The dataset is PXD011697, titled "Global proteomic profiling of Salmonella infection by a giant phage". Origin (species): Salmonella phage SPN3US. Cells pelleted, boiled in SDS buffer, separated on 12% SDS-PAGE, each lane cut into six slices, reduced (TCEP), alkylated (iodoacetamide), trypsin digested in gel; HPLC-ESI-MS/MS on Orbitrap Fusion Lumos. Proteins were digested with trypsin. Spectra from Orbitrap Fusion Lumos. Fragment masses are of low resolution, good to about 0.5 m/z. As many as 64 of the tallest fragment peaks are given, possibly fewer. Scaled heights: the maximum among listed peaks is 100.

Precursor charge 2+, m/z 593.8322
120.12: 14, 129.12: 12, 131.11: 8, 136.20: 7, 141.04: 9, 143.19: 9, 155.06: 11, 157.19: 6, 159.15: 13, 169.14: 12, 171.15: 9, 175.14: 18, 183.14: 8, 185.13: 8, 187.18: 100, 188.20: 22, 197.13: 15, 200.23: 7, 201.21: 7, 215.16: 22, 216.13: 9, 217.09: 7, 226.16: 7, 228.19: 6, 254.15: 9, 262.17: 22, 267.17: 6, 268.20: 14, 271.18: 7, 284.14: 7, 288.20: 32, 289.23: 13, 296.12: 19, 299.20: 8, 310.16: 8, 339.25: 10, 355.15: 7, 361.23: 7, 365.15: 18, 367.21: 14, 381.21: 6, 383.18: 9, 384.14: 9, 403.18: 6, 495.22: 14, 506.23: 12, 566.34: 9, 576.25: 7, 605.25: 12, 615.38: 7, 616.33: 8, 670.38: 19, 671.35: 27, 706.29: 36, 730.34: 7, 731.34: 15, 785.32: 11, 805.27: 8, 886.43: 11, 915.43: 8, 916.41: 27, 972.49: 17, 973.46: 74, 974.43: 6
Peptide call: TISTNPLVWR (50%); TLSTNPLVWR (50%)
Leucine and isoleucine cannot be told apart here.
Peak assignments, assuming the first:
187.18: a2
215.16: b2
670.38: y5
175.14: y1
972.49: y8
197.13: b2-H2O
159.15: Imm-W
284.14: b3-H2O
361.23: y2
157.19: y1-H2O
403.18: b4